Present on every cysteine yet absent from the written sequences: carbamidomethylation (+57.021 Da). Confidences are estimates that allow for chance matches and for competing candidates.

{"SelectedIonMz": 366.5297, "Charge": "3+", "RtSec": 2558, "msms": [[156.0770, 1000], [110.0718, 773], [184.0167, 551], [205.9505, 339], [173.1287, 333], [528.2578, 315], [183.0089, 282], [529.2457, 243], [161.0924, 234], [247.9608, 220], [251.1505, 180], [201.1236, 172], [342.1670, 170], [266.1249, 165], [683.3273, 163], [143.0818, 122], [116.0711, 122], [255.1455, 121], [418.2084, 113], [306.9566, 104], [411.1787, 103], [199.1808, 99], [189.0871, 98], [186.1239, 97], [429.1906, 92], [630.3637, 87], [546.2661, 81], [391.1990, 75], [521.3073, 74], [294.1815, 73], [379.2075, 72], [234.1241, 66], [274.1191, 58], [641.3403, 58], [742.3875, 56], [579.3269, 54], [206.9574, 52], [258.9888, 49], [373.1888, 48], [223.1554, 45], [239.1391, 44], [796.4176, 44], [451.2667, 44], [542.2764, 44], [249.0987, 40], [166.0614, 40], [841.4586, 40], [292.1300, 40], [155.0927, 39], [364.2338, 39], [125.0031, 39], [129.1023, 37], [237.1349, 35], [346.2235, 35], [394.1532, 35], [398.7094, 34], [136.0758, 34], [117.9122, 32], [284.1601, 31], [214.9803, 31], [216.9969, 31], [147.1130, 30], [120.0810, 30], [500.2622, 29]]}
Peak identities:
156.0770: y(1) +H
255.1455: y(2) +V
418.2084: y(3) +Y
546.2661: y(4) +Q
683.3273: y(5) +H
342.1670: y(5)²⁺
796.4176: y(6) +L
398.7094: y(6)²⁺
189.0871: b(2) +TS
237.1349: y(2)-H2O
528.2578: y(4)-H2O
529.2457: y(4)-NH3
284.1601: b(3)-H2O
161.0924: a(2)
364.2338: int. LLH
379.2075: int. LHQ
391.1990: int. QYV
429.1906: int. HQY
451.2667: int. SLLH
542.2764: int. LHQY
110.0718: Imm-H
136.0758: Imm-Y
What it could be:
1. TSLLHQYVH (prob. 0.99)
Elemental formula: C50H76N14O14 | Precursor mass error: +0.7 ppm | Bonds covered: 7 of 8 | Organism: Homo sapiens | Observed mass: 1096.567 Da

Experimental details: Source organism: Homo sapiens. Fragmentation by HCD.